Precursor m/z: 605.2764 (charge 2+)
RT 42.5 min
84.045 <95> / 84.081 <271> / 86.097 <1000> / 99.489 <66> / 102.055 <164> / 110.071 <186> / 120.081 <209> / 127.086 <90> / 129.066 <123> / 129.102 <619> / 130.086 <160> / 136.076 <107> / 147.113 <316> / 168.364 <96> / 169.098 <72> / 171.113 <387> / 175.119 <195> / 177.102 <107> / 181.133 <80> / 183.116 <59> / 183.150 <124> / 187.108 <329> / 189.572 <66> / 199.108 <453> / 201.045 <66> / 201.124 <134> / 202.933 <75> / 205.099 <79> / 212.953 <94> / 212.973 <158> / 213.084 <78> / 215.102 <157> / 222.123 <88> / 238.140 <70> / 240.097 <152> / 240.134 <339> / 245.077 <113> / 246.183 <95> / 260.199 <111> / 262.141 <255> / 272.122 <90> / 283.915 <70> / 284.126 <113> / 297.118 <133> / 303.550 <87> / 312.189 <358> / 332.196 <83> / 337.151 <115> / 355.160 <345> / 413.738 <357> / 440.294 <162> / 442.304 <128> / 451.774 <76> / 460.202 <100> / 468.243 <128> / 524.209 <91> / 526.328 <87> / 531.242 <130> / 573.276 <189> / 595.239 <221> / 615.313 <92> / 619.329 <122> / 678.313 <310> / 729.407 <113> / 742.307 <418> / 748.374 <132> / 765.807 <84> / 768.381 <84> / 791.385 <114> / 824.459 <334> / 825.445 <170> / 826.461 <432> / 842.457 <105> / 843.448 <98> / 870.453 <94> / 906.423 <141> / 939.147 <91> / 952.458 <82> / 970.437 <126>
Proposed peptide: (pyro)-QKDIFAM(ox)DDK
P(correct): 99%
Modifications: cyclisation to pyroglutamate on the N-terminus and oxidation on M7 | Molecular formula: C52H80N12O19S | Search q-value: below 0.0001 | Precursor neutral mass: 1208.538 Da
Fragment ions:
147.113 y1 +K
262.141 y2 +D
595.239 y5 +AM(ox)D
742.307 y6 +F
240.134 b2 +(pyro)-QK
355.160 b3 +D
468.243 b4 +I
615.313 b5 +F
129.102 y1-H2O
130.086 y1-NH3
460.202 y4-CH4SO
531.242 y5-CH4SO
678.313 y6-CH4SO
906.423 y8-CH4SO
222.123 b2-H2O
337.151 b3-H2O
84.045 a1
573.276 prec-CH4SO++
332.196 int. IFA
84.081 imm(K-NH3)
86.097 imm(L/I)
120.081 imm(F)

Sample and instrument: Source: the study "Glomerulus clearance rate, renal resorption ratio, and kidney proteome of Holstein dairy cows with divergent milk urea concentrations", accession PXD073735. Sample from Bos taurus. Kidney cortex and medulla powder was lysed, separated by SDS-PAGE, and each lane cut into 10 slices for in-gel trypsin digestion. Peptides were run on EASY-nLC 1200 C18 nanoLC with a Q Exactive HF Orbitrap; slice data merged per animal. Sample details: strain: German Holstein; material: kidney cortex and medulla; medium: total mixed ration, 15% crude protein. Cleaved with trypsin. Instrument of acquisition: Q Exactive HF.